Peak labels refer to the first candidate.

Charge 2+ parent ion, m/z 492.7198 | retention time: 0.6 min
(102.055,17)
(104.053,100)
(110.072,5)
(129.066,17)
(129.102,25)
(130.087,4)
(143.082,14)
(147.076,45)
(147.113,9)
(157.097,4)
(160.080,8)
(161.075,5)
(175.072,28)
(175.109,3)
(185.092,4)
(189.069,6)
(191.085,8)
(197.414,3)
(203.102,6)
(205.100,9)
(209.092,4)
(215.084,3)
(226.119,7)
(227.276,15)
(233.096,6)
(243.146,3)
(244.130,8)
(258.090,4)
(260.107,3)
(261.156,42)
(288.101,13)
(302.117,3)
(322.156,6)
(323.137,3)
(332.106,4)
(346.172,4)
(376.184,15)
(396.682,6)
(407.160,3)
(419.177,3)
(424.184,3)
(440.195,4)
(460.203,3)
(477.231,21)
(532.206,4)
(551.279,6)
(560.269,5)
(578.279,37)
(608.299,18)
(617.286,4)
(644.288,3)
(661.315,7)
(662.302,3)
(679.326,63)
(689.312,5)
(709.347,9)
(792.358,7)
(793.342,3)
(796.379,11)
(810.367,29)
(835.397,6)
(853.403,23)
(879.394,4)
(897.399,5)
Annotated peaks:
mz,ion
147.113,y1
261.156,y2
376.184,y3
477.231,y4
578.279,y5
679.326,y6
810.367,y7
897.399,y8
175.072,b2
407.160,b4
129.102,y1-H2O
130.087,y1-NH3
243.146,y2-H2O
244.130,y2-NH3
460.203,y4-NH3
560.269,y5-H2O
661.315,y6-H2O
662.302,y6-NH3
792.358,y7-H2O
793.342,y7-NH3
396.682,y7-H2O²⁺
879.394,y8-H2O
440.195,y8-H2O²⁺
288.101,b3-H2O
147.076,a2
175.109,int. TT-CO
185.092,int. TT-H2O
203.102,int. TT
205.100,int. MT-CO
215.084,int. MT-H2O
233.096,int. MT
419.177,int. TTTD
104.053,Imm-M
Candidates:
- SSMTTTDNK 99%
Modifications: none | Formula: C37H65N11O18S | Calculated mass: 983.4230 Da | Precursor mass error: +2.1 ppm | Bonds covered: 8 of 8 | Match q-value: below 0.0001 | Residues the ladder does not order: none

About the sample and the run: The peptides come from proteins digested with trypsin. Fragmented by HCD.